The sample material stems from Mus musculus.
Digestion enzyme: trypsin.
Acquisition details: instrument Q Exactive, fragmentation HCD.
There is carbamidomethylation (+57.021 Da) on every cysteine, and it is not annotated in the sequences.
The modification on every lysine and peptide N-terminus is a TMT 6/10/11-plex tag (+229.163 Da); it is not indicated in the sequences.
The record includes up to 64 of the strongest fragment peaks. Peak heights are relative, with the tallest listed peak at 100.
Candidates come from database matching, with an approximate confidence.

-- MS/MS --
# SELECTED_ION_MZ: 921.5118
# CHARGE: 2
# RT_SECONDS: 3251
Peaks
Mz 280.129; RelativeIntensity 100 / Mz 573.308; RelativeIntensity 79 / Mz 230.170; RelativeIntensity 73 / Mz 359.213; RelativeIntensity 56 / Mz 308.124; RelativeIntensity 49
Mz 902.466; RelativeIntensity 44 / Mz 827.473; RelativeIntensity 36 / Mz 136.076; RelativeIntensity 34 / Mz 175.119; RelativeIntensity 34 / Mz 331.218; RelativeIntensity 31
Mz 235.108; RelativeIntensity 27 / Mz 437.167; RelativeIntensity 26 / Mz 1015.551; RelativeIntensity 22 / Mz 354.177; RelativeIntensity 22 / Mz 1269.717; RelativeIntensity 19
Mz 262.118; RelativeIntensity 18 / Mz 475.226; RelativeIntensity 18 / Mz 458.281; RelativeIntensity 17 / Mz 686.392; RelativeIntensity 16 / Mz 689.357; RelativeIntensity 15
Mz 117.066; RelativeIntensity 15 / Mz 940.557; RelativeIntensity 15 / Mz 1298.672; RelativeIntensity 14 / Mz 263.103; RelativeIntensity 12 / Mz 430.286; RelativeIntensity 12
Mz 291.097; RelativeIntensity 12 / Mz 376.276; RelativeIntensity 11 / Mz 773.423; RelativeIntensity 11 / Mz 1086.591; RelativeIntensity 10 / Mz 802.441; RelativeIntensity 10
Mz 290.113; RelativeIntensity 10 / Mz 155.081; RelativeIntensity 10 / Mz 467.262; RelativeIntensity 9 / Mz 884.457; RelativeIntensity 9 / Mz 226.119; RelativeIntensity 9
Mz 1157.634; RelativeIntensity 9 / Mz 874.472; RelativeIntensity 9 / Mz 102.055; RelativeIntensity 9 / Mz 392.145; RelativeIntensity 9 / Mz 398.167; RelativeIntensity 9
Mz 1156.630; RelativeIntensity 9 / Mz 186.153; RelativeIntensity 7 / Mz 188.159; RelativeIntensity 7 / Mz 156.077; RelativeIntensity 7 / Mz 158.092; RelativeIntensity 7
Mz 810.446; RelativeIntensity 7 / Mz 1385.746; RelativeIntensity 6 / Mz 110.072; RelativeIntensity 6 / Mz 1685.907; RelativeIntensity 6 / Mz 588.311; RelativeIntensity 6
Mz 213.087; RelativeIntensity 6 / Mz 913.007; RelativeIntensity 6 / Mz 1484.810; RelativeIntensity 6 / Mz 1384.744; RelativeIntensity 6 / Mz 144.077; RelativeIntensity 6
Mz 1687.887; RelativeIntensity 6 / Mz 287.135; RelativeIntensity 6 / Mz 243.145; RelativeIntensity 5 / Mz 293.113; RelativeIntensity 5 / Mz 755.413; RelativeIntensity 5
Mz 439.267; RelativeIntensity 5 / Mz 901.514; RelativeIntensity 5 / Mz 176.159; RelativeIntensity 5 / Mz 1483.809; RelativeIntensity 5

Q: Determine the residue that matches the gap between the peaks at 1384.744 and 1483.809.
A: The gap is 99.065, which matches valine (V), residue mass 99.068.

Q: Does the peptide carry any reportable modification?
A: Modifications to report: none.

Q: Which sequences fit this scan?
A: {"EVDLSEIPGAQISVR": 0.99}

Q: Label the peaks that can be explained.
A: 175.119 (y1 +R) | 827.473 (y8) | 940.557 (y9 +I) | 1156.630 (y11 +SE) | 1269.717 (y12 +L) | 1384.744 (y13 +D) | 1483.809 (y14 +V) | 359.213 (b1 +E) | 458.281 (b2 +V) | 573.308 (b3 +D) | 686.392 (b4 +L) | 773.423 (b5 +S) | 902.466 (b6 +E) | 1015.551 (b7 +I) | 158.092 (y1-NH3) | 810.446 (y8-NH3) | 755.413 (b5-H2O) | 884.457 (b6-H2O) | 331.218 (a1) | 430.286 (a2) | 874.472 (a6) | 913.007 (precursor-NH3 2+) | 155.081 (int PG) | 226.119 (int PGA) | 354.177 (int PGAQ) | 467.262 (int PGAQI) | 102.055 (immonium E) | 230.170 (intact tag) | 1157.634 (y11 isotope) | 1385.746 (y13 isotope) | 1484.810 (y14 isotope)

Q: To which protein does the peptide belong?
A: Titin (Ttn, A2ASS6), residues 29351 to 29365.